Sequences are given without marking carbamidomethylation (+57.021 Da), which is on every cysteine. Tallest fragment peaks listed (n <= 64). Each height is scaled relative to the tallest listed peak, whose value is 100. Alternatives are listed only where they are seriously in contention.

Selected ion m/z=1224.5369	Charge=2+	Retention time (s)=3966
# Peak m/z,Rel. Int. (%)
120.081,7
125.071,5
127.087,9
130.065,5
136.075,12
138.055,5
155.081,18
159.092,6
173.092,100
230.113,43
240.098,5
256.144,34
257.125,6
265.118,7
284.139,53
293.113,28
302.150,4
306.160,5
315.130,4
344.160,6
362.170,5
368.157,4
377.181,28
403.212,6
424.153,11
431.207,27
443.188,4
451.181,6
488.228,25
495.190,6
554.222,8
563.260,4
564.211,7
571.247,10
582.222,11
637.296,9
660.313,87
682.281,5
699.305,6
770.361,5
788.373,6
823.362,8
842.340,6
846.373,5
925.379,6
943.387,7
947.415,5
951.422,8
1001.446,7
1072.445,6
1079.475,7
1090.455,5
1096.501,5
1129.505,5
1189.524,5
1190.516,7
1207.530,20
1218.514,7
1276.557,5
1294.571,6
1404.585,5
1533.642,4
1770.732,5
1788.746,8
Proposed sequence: YEMASPYTFQGEQQQPWFGPG
How sure: very strong
Also possible: n/a
Error: +2.6 ppm | Intensity explained: 79% | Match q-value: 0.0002 | Measured neutral mass: 2447.059 Da | Peptide ends: one end was not made by the enzyme
Fragment matches:
mz,ion
173.092,y2
660.313,y6
284.139,internal-PW
230.113,y3
256.144,internal-PW-CO
377.181,y4
293.113,b2
431.207,internal-PWF
488.228,internal-PWFG
155.081,y2-H2O
136.075,immonium Y
582.222,b5
424.153,b3
637.296,internal-PYTFQ
1788.746,b15
1190.516,a10
1218.514,b10
120.081,immonium F
943.387,b8
564.211,b5-H2O
265.118,a2
257.125,internal-QQ
788.373,y7
495.190,b4
842.340,b7
1072.445,b9-H2O
925.379,b8-H2O
159.092,immonium W
344.160,internal-PYT-H2O
1090.455,b9
1404.585,b12
1770.732,b15-H2O
362.170,internal-PYT
563.260,y5
315.130,internal-QGE
443.188,internal-QGEQ
302.150,internal-FGP

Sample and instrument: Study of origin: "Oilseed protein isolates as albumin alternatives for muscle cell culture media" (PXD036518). The proteins were cleaved with trypsin. The instrument was Orbitrap Exploris 480, and the fragmentation method was HCD.